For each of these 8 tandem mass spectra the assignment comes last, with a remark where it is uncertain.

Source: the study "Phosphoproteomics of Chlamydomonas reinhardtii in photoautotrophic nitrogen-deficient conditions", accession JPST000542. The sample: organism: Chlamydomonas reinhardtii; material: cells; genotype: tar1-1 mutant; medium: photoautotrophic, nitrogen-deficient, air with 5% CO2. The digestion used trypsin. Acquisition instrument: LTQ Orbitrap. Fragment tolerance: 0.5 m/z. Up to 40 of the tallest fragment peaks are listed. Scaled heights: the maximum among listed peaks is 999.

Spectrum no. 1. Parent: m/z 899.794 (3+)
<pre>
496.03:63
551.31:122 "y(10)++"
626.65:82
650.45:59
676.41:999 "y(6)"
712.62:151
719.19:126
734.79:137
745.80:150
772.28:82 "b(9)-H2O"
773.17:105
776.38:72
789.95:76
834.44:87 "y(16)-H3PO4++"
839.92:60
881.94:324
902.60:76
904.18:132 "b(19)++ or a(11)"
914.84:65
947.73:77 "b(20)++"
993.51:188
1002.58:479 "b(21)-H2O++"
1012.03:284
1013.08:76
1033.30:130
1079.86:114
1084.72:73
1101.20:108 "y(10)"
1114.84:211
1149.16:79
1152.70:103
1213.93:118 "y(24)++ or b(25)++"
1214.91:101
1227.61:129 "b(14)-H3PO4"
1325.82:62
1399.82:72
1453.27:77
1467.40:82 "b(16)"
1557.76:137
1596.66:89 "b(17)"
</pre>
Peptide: ALSGSM[+15.9949]AGVAAS[+79.9663]LLAAEPLSQPPPLPR
Probability: 40%
Other contenders: ALS[+79.9663]GSM[+15.9949]AGVAASLLAAEPLSQPPPLPR (prob. 25%); ALSGS[+79.9663]M[+15.9949]AGVAASLLAAEPLSQPPPLPR (prob. 25%)

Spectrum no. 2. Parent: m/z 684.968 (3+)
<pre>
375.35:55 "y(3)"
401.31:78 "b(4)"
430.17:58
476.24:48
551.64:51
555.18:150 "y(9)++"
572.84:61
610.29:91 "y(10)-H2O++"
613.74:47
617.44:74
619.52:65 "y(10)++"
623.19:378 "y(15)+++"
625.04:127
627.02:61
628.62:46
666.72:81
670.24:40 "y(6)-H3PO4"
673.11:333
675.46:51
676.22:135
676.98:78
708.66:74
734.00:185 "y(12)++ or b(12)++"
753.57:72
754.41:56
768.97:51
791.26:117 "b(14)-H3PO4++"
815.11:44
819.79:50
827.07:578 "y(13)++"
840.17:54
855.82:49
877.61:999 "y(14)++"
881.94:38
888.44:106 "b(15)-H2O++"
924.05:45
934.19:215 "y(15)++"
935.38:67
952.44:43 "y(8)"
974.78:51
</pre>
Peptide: DALTWNDERPST[+79.9663]PDDIK
Probability: 75%
Other contenders: DALTWNDERPS[+79.9663]TPDDIK (prob. 25%)

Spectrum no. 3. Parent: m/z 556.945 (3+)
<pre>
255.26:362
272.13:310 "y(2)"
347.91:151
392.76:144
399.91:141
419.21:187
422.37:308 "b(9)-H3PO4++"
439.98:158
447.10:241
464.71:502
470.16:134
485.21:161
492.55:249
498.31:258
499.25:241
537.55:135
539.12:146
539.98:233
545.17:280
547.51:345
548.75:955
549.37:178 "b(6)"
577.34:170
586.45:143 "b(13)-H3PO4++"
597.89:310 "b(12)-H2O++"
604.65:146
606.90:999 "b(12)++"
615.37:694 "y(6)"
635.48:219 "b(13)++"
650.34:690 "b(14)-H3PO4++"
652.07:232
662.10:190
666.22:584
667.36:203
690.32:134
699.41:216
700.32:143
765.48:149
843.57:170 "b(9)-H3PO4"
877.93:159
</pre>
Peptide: HLGLAGS[+79.9663]PQLSAGQPR
Probability: 90%
Other contenders: nothing close
Theoretical neutral mass: 1667.8145 Da | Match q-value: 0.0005 | Residues whose order the peaks leave open: H1-G6, S7-L10, S11-A12, P15-R16

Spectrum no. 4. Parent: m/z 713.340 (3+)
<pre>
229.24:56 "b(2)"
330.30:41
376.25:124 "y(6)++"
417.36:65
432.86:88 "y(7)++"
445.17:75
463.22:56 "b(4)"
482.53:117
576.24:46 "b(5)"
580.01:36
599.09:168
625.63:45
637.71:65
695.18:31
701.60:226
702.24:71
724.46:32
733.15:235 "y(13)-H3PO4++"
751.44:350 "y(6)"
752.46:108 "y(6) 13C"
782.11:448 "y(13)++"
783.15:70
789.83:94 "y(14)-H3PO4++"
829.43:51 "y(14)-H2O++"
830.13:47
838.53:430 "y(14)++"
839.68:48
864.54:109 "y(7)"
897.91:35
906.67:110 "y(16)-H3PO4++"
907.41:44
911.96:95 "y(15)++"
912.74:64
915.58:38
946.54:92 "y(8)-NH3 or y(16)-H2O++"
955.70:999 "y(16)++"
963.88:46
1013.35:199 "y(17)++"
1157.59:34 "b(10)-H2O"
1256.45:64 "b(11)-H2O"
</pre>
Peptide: IDSFLTES[+79.9663]SDVLPEHIQK
Probability: 35%
Other contenders: IDSFLT[+79.9663]ESSDVLPEHIQK (prob. 30%); IDSFLTESS[+79.9663]DVLPEHIQK (prob. 25%)

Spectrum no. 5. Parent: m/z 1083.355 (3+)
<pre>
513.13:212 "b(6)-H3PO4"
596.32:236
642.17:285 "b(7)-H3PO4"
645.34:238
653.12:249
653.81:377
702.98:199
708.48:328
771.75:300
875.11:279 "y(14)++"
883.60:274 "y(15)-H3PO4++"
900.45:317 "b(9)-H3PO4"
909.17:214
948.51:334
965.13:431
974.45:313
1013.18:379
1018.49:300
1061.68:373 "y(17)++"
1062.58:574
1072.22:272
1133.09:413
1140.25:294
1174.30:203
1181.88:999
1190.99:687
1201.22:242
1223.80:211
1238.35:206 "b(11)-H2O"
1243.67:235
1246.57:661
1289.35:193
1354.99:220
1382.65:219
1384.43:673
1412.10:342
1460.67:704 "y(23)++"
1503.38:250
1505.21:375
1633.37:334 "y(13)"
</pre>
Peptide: AAADS[+79.9663]DEEEEEEDDDDDS[+79.9663]YHNPDQYGK
Probability: 45%
Other contenders: AAADS[+79.9663]DEEEEEEDDDDDSYHNPDQY[+79.9663]GK (prob. 25%); AAADS[+79.9663]DEEEEEEDDDDDSY[+79.9663]HNPDQYGK (prob. 10%)

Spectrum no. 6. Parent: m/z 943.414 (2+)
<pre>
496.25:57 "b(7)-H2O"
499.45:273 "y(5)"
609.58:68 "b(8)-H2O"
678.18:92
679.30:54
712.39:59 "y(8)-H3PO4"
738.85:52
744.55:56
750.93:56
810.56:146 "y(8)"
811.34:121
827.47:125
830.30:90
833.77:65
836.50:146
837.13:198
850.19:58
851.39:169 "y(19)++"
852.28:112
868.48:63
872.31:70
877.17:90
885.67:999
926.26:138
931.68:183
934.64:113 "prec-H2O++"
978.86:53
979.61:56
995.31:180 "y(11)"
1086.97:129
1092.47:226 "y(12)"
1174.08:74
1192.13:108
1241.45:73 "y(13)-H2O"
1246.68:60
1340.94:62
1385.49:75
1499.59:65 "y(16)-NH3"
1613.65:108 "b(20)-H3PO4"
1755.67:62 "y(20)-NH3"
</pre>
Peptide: LAGAGGSLS[+79.9663]PGGAGSS[+79.9663]PGGLR
Probability: 60%
Other contenders: LAGAGGS[+79.9663]LSPGGAGSS[+79.9663]PGGLR (prob. 15%); LAGAGGSLS[+79.9663]PGGAGS[+79.9663]SPGGLR (prob. 10%)

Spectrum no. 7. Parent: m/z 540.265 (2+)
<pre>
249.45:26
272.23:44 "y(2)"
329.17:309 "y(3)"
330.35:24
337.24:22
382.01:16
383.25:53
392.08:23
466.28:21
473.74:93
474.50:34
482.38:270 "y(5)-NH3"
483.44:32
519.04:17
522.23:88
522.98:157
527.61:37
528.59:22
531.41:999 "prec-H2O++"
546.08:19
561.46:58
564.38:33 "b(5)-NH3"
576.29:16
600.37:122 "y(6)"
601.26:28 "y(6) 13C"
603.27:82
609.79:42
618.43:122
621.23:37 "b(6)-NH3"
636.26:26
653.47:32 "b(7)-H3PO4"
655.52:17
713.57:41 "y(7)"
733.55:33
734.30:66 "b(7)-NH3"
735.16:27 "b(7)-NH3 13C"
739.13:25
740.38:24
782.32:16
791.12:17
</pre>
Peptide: QAS[+79.9663]LTGLGPR
Probability: 99%
Other contenders: nothing close
Theoretical neutral mass: 1078.5172 Da | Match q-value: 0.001 | Residues whose order the peaks leave open: Q1-S3, T5-L7, P9-R10

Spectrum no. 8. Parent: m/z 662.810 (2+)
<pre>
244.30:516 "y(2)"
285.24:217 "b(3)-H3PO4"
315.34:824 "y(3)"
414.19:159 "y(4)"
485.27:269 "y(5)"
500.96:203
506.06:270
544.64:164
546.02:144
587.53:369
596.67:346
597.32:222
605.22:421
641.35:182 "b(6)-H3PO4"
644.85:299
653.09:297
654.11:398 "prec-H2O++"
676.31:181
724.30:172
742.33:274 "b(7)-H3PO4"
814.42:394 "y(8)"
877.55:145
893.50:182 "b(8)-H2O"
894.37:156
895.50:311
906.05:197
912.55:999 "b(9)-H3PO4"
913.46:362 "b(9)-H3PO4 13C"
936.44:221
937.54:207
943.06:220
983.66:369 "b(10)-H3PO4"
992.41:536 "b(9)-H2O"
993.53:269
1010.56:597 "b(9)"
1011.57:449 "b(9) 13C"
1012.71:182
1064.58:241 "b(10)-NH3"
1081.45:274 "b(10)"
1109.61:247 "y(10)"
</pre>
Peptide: SQS[+79.9663]QDLTAVAPK
Probability: 55%
Other contenders: S[+79.9663]QSQDLTAVAPK (prob. 30%); SQSQDLT[+79.9663]AVAPK (prob. 10%)